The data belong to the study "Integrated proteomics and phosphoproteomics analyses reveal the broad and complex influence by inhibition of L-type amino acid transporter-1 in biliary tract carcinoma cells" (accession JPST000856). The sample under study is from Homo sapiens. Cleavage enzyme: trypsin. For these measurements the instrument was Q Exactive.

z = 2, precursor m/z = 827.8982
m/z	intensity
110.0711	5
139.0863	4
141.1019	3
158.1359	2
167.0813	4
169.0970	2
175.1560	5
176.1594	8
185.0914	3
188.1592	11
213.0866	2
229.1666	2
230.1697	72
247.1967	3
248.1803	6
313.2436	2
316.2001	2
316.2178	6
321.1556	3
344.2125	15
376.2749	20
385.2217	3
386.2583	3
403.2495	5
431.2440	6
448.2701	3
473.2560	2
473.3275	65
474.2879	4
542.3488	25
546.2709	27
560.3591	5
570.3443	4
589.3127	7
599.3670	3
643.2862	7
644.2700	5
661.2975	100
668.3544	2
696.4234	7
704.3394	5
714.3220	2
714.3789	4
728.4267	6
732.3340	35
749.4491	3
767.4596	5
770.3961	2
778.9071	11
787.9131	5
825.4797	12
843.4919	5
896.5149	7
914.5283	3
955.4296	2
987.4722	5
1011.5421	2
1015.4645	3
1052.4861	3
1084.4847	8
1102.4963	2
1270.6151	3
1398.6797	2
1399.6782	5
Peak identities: y(1) at 376.2749; y(2) at 473.3275; b(1) at 344.2125; b(2) at 431.2440; b(3) at 546.2709; b(4) at 661.2975; b(5) at 732.3340; b(7) at 1015.4645; y(3)-H3PO4 at 542.3488; y(4)-H3PO4 at 728.4267; y(5)-H3PO4 at 825.4797; y(6)-H3PO4 at 896.5149; y(7)-H3PO4 at 1011.5421; b(4)-H2O at 643.2862; b(4)-NH3 at 644.2700; b(5)-H2O at 714.3220; b(8)-H3PO4 at 1084.4847; a(1) at 316.2178; a(2) at 403.2495; a(5) at 704.3394; a(7) at 987.4722; prec-H3PO4++ at 778.9071; AP-CO internal at 141.1019; AP internal at 169.0970; cleaved tag at 230.1697
Sequence: [+229.1629]-NSDDAPWS[+79.9663]PK[+229.1629]
Match probability: 99%
Precursor error: +0.8 ppm; Intensity explained: 75%; Bond coverage: 8 of 9; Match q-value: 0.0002; From protein: Histone lysine demethylase PHF8 (PHF8, Q9UPP1); Taxon: Homo sapiens; Neutral mass: 1653.782 Da; Residues the ladder does not order: P6-W7